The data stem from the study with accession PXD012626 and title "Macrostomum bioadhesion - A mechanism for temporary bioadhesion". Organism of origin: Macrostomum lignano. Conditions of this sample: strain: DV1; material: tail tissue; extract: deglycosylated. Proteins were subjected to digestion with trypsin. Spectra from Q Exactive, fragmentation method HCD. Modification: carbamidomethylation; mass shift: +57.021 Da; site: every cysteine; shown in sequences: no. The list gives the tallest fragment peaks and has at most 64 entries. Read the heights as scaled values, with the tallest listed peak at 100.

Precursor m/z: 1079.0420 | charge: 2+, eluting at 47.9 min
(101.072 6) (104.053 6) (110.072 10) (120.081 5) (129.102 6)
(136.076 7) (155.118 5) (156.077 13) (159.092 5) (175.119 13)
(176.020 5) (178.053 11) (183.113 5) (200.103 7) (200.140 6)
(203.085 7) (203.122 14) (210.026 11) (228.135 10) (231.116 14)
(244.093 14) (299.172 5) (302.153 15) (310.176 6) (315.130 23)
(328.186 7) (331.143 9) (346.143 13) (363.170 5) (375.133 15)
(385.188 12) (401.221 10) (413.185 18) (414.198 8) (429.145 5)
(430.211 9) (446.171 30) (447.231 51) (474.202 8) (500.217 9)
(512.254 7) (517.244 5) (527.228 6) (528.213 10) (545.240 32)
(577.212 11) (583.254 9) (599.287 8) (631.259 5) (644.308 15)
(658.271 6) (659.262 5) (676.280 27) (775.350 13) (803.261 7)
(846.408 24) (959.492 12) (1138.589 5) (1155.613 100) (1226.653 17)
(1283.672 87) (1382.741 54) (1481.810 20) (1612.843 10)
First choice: VMDQAMVVGAPVIGLNDSGGAR
Confidence: firm, 99%
Could also be: none close
Theoretical neutral mass: 2156.0718 Da
Precursor mass error: -1.1 ppm
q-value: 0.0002
Residues whose order the peaks leave open: V1-M2, P11-V12, G14-D17, S18-A21
Identified fragments: 175.119 is y1; 447.231 is y5; 846.408 is y9; 959.492 is y10; 1155.613 is y12; 1226.653 is y13; 1283.672 is y14; 1382.741 is y15; 1612.843 is y17; 231.116 is b2; 346.143 is b3; 474.202 is b4; 545.240 is b5; 676.280 is b6; 775.350 is b7; 1138.589 is y12-NH3; 527.228 is b5-H2O; 528.213 is b5-NH3; 658.271 is b6-H2O; 203.122 is a2; 517.244 is a5; 200.103 is internal QA; 200.140 is internal LN-CO; 203.085 is internal AM; 228.135 is internal LN; 244.093 is internal DQ; 302.153 is internal AMV; 315.130 is internal DQA; 331.143 is internal QAM; 375.133 is internal MDQ; 401.221 is internal AMVV; 430.211 is internal QAMV; 446.171 is internal MDQA; 101.072 is immonium Q; 104.053 is immonium M